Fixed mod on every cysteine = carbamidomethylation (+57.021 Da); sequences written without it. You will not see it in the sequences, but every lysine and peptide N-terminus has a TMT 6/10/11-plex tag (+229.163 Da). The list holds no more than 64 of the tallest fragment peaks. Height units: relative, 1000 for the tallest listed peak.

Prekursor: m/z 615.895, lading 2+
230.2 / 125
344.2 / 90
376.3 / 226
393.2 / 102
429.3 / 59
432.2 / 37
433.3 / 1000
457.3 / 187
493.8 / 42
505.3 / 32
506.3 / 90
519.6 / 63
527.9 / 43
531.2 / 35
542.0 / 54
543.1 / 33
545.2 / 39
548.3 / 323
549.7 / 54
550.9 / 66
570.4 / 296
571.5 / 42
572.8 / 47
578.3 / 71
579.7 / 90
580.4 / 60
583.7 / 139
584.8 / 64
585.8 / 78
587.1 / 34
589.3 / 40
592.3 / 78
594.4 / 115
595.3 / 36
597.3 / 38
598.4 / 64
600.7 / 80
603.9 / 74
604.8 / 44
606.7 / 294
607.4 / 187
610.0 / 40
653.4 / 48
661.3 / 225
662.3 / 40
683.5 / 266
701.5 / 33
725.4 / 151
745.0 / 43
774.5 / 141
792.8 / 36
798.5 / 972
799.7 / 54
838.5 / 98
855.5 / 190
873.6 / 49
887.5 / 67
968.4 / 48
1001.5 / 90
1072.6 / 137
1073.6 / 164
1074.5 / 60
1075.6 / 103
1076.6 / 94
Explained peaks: 376.3 -> y1 +K, 433.3 -> y2 +G, 548.3 -> y3 +N(+0.98), 661.3 -> y4 +L, 774.5 -> y5 +L, 887.5 -> y6 +L, 344.2 -> b1 +N, 457.3 -> b2 +L, 570.4 -> b3 +L, 683.5 -> b4 +L, 798.5 -> b5 +N(+0.98), 855.5 -> b6 +G, 531.2 -> y3-17, 838.5 -> b6-17, 429.3 -> a2, 606.7 -> p-18^2, 571.5 -> b3 M+1, 662.3 -> y4 M+1
Matches:
1) NLLLN(+0.98)GK	50%
2) NIIIN(+0.98)GK	50%

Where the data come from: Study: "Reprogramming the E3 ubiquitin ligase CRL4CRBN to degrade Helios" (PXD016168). The sample was taken from Homo sapiens. Experimental condition: run type: fraction series; strain: Jurkat; material: cells; health: T-cell acute lymphoblastic leukemia cell line; time: 4 hours; tmt channels: vehicle (DMSO) x3, ALV1 1 µM, ALV2 1 µM; fraction: 4. Proteolysis was carried out with trypsin. How were the spectra acquired? On Orbitrap Fusion Lumos, using CID. Fragments were measured at unit resolution, so match them within 0.5 m/z.